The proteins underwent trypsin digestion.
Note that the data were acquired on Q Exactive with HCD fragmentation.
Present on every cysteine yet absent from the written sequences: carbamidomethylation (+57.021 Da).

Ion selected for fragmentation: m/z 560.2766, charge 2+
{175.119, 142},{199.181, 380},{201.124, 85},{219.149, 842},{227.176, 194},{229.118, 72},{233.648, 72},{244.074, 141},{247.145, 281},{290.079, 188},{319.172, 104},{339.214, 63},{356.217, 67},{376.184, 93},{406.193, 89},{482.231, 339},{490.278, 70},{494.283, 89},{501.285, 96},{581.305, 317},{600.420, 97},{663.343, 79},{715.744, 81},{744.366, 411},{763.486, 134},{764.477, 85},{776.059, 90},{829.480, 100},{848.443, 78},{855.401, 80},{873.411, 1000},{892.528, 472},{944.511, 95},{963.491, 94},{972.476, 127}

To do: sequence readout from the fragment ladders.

Taking the precursor at m/z 560.2766 with its charge of 2+, we get a neutral mass of 1118.539 Da.

Take water plus a proton (19.018) as the start and read the y series from the C-terminus:
y1 175.119: +156.101 = R
y3 319.172: +144.053 = possibly G + S (order not shown)
y4 482.231: +163.059 = Y
y5 581.305: +99.074 = V
y6 744.366: +163.061 = Y
y7 873.411: +129.045 = E
y8 972.476: +99.065 = V
Step from the last y ion to MH+: 147.07 = F

Series: b; read from: N-terminus; start: a proton (1.007):
b2 247.145: +246.138 = possibly F + V (order not shown)
b3 376.184: +129.039 = E

These singly charged ions give only part of the sequence: FVEYVY<gap 144.053>R.

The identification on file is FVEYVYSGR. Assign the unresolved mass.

SG accounts for the 144.053 gap (calc. 144.053).
Its calculated mass is 1118.540 Da, and the precursor gives 1118.539.

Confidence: confident, 99%
Annotation: y1 (175.119), y3 (319.172), y4 (482.231), y5 (581.305), y6 (744.366), y7 (873.411), y8 (972.476), b2 (247.145), b3 (376.184), y7-H2O (855.401), a2 (219.149), int VE-CO (201.124), int VE (229.118)